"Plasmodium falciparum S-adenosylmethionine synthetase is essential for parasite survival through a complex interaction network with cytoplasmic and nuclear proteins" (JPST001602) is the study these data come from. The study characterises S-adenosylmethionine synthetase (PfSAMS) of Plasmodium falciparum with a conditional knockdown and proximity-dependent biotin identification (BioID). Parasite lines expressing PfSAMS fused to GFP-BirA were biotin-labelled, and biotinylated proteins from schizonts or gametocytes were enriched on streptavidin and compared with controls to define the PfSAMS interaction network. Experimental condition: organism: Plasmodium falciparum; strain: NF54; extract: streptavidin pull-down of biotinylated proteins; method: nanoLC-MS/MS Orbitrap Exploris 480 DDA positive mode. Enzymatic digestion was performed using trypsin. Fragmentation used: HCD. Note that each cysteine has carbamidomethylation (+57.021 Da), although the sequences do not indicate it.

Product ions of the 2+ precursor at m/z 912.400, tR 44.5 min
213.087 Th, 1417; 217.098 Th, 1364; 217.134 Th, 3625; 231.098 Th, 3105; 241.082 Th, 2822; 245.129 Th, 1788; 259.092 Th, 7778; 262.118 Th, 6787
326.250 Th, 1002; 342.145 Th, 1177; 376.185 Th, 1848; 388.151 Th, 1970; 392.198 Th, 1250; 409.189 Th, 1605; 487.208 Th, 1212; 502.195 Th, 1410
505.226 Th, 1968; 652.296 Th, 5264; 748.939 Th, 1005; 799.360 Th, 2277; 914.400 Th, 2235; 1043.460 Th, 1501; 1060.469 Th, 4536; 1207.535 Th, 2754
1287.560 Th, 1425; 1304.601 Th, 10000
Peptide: EEFNPFFNFFENDK
Confidence in the match: 0.99
Next best: none found
PTMs: none; Elemental formula: C87H110N18O26; Share of listed intensity explained: 89%; Bonds covered: 8 of 13; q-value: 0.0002; Precursor neutral mass: 1822.785 Da; Residues the ladder does not order: F3-N4, F7-N8, N12-K14
Fragment matches:
  376.185 y3 +NDK
  505.226 y4 +E
  652.296 y5 +F
  799.360 y6 +F
  1060.469 y8 +FN
  1207.535 y9 +F
  1304.601 y10 +P
  259.092 b2 +EE
  487.208 y4-H2O
  1043.460 y8-NH3
  1287.560 y10-NH3
  241.082 b2-H2O
  388.151 b3-H2O
  502.195 b4-H2O
  231.098 a2
  217.134 int. PF-CO
  245.129 int. PF
  262.118 int. FN
  392.198 int. PFF
  409.189 int. FFN